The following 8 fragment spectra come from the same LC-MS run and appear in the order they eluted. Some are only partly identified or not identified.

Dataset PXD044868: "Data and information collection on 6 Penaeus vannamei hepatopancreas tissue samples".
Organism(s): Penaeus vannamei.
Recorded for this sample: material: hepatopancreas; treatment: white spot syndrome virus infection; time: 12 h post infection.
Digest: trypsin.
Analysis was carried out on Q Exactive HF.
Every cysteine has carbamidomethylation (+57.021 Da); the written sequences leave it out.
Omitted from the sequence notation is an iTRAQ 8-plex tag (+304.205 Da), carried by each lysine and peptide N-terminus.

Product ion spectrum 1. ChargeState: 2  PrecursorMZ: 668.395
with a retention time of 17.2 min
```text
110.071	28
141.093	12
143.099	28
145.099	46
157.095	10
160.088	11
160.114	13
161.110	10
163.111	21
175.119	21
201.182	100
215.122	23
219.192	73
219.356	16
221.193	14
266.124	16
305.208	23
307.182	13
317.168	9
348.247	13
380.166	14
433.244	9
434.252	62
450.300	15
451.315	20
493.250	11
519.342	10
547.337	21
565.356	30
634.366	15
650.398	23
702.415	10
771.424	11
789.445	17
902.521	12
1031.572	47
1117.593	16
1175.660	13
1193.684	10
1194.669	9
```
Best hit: ELSHGGK, probability 98%
Annotation: 110.071: imm(H); 305.208: intact tag; 434.252: b1; 451.315: y1; 519.342: a2; 547.337: b2; 565.356: y3; 634.366: b3; 702.415: y4; 771.424: b4; 789.445: y5; 902.521: y6

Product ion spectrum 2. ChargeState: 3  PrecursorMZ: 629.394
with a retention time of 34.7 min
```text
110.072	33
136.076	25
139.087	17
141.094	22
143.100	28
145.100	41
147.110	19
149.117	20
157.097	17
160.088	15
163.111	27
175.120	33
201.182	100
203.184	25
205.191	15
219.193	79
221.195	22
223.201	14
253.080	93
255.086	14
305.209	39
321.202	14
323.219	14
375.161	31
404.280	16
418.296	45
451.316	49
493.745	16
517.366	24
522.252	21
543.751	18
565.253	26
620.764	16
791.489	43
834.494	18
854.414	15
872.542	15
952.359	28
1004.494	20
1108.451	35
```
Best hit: LVEEVKEK, probability 90%
Annotation: 418.296: b1; 451.316: y1; 517.366: b2

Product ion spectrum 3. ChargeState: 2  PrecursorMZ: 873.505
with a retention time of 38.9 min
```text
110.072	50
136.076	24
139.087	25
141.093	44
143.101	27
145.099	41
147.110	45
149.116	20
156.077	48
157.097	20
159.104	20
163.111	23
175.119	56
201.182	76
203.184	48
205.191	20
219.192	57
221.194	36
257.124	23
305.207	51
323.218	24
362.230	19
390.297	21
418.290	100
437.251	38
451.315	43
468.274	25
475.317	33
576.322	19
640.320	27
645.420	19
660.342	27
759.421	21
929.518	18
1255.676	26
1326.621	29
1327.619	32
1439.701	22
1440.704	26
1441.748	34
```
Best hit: YGDIESINVK, probability 90%
Annotation: 136.076: imm(Y); 451.315: y1; 468.274: b1; 640.320: b3

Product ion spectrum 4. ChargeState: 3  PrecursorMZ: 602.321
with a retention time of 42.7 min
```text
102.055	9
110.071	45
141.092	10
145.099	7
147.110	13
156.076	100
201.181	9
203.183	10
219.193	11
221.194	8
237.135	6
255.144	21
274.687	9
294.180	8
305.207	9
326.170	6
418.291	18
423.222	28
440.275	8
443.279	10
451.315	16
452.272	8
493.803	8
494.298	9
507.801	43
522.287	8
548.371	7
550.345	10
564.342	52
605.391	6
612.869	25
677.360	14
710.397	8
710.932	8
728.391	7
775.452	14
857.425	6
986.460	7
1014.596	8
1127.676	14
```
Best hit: FFEEEVDGPK, probability 90%
Annotation: 102.055: imm(E); 274.687: y2 2+; 451.315: y1; 452.272: b1; 548.371: y2; 605.391: y3; 728.391: b3; 857.425: b4; 986.460: b5

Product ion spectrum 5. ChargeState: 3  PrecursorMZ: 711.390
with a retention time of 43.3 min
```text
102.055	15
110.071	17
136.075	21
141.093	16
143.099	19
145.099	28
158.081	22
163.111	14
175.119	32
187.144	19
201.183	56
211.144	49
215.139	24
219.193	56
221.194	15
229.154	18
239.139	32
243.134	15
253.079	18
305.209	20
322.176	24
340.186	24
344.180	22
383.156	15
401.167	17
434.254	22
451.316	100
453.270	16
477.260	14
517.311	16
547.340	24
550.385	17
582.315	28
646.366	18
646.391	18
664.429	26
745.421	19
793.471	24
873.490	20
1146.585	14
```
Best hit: ELVNQEEIQVEGATLR, probability 90%
Annotation: 102.055: imm(E); 175.119: y1; 434.254: b1; 517.311: y5; 547.340: b2; 745.421: y7; 873.490: y8; 1146.585: b7

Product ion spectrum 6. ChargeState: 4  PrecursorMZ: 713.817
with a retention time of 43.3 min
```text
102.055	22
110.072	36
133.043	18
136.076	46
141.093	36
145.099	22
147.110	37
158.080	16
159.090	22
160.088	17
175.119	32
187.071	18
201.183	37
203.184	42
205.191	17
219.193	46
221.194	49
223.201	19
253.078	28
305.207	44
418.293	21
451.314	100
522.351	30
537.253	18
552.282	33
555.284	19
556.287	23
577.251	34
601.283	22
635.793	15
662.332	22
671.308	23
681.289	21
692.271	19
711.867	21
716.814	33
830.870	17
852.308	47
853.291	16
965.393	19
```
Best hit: QCHDINECAIDNLLCDGGQCR, probability 90%
Annotation: 102.055: imm(E); 110.072: imm(H); 133.043: imm(C(cam)); 175.119: y1; 577.251: y5; 601.283: b7 2+; 681.289: b8 2+; 692.271: y6; 716.814: b9 2+; 830.870: b11 2+; 852.308: y7; 965.393: y8

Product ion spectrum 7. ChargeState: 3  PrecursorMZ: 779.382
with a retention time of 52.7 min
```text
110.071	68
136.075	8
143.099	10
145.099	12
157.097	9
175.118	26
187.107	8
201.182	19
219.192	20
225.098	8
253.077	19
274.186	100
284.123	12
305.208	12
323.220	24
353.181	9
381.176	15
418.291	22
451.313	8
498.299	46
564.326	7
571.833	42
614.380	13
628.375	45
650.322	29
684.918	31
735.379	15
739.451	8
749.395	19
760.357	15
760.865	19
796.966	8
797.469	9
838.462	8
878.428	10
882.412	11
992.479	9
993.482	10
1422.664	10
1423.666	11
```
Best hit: SLDDM(ox)VTFVTSHLGHDEL, probability 60%
Annotation: 110.071: imm(H); 735.379: b4; 882.412: b5

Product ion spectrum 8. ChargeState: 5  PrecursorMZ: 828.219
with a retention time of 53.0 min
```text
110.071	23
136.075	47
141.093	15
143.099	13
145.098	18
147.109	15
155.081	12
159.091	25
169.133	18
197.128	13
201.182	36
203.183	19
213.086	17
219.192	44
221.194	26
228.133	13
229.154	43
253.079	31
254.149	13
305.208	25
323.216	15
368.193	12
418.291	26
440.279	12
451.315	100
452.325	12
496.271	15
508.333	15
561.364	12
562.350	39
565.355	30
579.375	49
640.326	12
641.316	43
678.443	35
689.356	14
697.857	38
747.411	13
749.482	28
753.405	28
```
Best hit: IYGDIQDGDLLATANSFDPVGNLGSYSDGGAAVQK, probability 60%
Annotation: 136.075: imm(Y); 254.149: internal PVG; 368.193: internal PVGN; 418.291: b1; 451.315: y1; 561.364: y2-H2O; 562.350: y2-NH3; 579.375: y2; 678.443: y3; 749.482: y4; 753.405: b4